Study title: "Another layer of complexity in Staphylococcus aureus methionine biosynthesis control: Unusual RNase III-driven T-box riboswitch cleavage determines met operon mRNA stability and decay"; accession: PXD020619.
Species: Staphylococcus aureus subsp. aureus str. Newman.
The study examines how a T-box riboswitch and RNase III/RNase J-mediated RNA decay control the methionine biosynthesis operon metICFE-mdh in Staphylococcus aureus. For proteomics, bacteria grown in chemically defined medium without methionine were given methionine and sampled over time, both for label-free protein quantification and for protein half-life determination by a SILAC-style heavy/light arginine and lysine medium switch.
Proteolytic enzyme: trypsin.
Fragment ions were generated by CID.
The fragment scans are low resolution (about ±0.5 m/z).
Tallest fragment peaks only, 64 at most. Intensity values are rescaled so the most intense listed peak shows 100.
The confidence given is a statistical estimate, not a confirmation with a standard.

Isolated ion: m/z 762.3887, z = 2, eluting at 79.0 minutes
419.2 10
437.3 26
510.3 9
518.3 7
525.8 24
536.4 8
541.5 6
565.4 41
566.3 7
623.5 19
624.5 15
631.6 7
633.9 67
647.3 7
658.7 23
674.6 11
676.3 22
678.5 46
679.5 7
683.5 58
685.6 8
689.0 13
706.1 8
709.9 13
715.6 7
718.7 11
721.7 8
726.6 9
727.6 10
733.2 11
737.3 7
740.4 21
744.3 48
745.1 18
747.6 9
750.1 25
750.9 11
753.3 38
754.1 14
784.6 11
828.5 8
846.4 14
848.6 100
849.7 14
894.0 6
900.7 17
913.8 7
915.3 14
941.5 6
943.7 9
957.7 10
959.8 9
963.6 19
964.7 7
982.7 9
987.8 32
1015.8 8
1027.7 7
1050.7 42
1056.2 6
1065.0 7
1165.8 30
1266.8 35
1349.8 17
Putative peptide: SAVTDSDGIIKFDR
How sure: very high
Modifications: none
Elemental formula: C65H106N18O24
Calculated monoisotopic mass: 1522.7627 Da
Explained intensity: 56%
Bond coverage: 10 of 13
Observed mass: 1522.763 Da
Order not fixed by the main ion series: S1-A2, G8-I9, F12-D13
Peak labels: 419.2 = y3-18, 437.3 = y3, 525.8 = y9^2, 565.4 = y4, 566.3 = y4 M+1, 633.9 = y11^2, 674.6 = y12-18^2, 676.3 = b7, 678.5 = y5, 679.5 = y5 M+1, 683.5 = y12^2, 753.3 = parent-18^2, 828.5 = b9-18, 846.4 = b9, 848.6 = y7, 849.7 = y7 M+1, 941.5 = b10-18, 963.6 = y8, 964.7 = y8 M+1, 1050.7 = y9, 1165.8 = y10, 1266.8 = y11, 1349.8 = b13